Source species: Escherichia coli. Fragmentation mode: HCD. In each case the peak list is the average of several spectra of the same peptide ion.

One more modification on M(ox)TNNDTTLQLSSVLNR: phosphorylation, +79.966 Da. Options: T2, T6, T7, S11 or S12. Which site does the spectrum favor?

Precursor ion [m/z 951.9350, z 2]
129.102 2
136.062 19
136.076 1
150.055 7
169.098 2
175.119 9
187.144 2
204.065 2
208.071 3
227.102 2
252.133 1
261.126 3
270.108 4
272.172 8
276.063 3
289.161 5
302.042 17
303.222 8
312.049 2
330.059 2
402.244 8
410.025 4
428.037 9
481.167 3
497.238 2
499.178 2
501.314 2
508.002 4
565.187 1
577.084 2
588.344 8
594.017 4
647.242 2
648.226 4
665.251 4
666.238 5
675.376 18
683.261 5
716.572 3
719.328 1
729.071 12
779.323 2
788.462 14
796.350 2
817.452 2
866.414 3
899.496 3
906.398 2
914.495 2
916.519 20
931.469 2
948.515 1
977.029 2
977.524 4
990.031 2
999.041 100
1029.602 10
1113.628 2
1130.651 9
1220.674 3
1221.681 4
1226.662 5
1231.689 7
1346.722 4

The site that agrees with y11+ at 1231.689 and y12+ at 1346.722 is T2 and not T6. On the basis of y10+ at 1130.651, y11+ at 1231.689 and y12+ at 1346.722, the site that fits is T2, not T7. Placement on T2 fits y6+ at 675.376, y7+ at 788.462 and y8+ at 916.519; placement on S11 does not. It is on T2, making the peptide M(ox)T(ph)NNDTTLQLSSVLNR.

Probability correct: 0.99
Peaks accounted for:
mz,ion
175.12,y1+
289.16,y2+
402.24,y3+
501.31,y4+
588.34,y5+
675.38,y6+
788.46,y7+
899.50,y8-NH3+
916.52,y8+
1029.60,y9+
1113.63,y10-NH3+
1130.65,y10+
1231.69,y11+
1346.72,y12+